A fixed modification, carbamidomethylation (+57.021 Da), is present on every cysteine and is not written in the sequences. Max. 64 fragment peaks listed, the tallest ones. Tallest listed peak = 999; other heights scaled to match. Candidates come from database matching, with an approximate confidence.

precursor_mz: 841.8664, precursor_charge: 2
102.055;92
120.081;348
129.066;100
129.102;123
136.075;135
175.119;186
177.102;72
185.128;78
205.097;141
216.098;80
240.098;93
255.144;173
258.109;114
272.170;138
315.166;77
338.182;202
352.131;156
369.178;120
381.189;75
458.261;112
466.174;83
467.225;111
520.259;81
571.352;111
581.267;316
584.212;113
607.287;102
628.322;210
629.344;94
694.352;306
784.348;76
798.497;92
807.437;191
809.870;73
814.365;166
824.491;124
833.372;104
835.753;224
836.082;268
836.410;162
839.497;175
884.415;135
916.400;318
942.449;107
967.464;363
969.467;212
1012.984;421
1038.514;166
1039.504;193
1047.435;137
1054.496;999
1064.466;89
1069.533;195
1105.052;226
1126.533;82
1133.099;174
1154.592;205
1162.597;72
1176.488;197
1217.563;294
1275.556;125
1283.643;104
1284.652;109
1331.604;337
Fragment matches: y1 +R 175.119; y2 +Y 338.182; y3 +E 467.225; y4 +N 581.267; y5 +L 694.352; y6 +L 807.437; y7 +C 967.464; y8 +S 1054.496; y9 +Y 1217.563; y10 +N 1331.604; b2 +FG 205.097; b3 +M[Oxidation] 352.131; b4 +N 466.174; a2 177.102; p-CH4SO²⁺ 809.870; imm. E 102.055; imm. F 120.081; imm. Y 136.075
Shortlist:
#1 FGM[Oxidation]NYSCLLNEYR | very high
Chemical formula: C73H107N19O23S2
Calculated monoisotopic mass: 1681.7229 Da
Precursor error: -2.7 ppm
Cleavages seen: 11 of 12
Stretches of unproven order: F1-G2
Probably co-isolated: LAEEREVDLVEISPNAQPPVCR (3+), giving b2 185.128; y5 628.322; b8 942.449; y9 1038.514; b11 1283.643

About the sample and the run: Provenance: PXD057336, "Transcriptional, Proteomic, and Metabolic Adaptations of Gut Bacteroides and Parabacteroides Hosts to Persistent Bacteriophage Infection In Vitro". Proteolysis: trypsin. The instrument was Orbitrap Exploris 480, and the fragmentation method was HCD.